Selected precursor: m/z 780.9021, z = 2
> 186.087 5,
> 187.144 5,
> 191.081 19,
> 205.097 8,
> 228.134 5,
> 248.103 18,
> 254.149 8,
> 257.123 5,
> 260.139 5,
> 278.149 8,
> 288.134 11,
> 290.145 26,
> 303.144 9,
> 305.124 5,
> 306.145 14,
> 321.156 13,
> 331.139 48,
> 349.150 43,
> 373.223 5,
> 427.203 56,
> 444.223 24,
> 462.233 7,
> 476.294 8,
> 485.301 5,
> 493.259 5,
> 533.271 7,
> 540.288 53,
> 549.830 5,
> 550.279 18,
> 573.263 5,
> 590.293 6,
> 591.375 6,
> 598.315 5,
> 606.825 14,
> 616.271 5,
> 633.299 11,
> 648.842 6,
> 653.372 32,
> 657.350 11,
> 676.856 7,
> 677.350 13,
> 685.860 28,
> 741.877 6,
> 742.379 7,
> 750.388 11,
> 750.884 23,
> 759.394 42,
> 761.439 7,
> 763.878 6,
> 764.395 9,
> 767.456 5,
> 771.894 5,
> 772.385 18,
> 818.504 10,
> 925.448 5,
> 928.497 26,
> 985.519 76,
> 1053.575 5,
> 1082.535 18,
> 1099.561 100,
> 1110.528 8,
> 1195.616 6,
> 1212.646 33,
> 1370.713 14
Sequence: (carb)-FGTLNGFQILHDR (confidence 0.99)
Mods: carbamylation on the N-terminus; Formula: C70H105N21O20; Precursor mass error: +3.3 ppm; Share of listed intensity explained: 74%; Stretches of unproven order: F7-Q8, D12-R13
Fragment assignments: y9 (1099.561), y8 (985.519), y3 (427.203), y4 (540.288), b3-H2O (331.139), b3 (349.150), y10 (1212.646), y5 (653.372), y12 2+ (685.860), y7 (928.497), y2 (290.145), b4-H2O (444.223), b1 (191.081), p-NH3 2+ (772.385), b2 (248.103), y9 2+ (550.279), y9-NH3 (1082.535), y12 (1370.713), y10 2+ (606.825), y12-NH3 2+ (677.350), a3 (321.156), y11 2+ (657.350), b6 (633.299), internal-GF (205.097), y12-H2O 2+ (676.856), b4 (462.233), y11-NH3 2+ (648.842), y10-NH3 (1195.616), p-H2O 2+ (771.894), b6-NH3 (616.271), internal-LN (228.134), y8 2+ (493.259), y10-NH3 2+ (598.315)

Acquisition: This sample is of Homo sapiens origin. Recorded for this sample: strain: BT-474; material: cultured breast cancer cells; extract: full proteome, hydrophilic strong anion exchange fractionation; fraction: 10. The sample was digested using trypsin. Note that fragmentation was by HCD.